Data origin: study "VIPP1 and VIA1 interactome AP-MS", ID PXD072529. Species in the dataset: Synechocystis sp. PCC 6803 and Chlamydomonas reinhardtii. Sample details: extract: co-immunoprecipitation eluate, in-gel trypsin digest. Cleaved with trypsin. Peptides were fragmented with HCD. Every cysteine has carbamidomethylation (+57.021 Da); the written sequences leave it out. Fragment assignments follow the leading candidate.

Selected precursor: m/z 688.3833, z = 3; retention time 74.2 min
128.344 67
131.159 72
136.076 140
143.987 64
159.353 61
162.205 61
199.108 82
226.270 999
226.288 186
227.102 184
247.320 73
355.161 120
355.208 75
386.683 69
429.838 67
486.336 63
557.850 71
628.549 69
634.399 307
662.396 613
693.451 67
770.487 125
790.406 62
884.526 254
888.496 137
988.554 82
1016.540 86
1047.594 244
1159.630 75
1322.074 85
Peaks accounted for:
* 136.076 = imm(Y)
* 355.161 = PEQ internal
* 355.208 = b3
* 486.336 = y4
* 634.399 = a6
* 662.396 = b6
* 770.487 = y7
* 884.526 = y8
* 888.496 = b8
* 988.554 = a9
* 1016.540 = b9
* 1047.594 = y9
Top candidate: RPTPPLPEQYNGNLLVVR
Estimated confidence: probable, 90%
Molecular formula: C93H151N27O26; Calculated mass: 2062.1324 Da; Precursor error: -2.1 ppm; Bond coverage: 7 of 17; Taxon: Chlamydomonas reinhardtii; Measured neutral mass: 2062.128 Da; Residues whose order the peaks leave open: R1-T3, P4-L6, P7-E8, G12-L14, L15-R18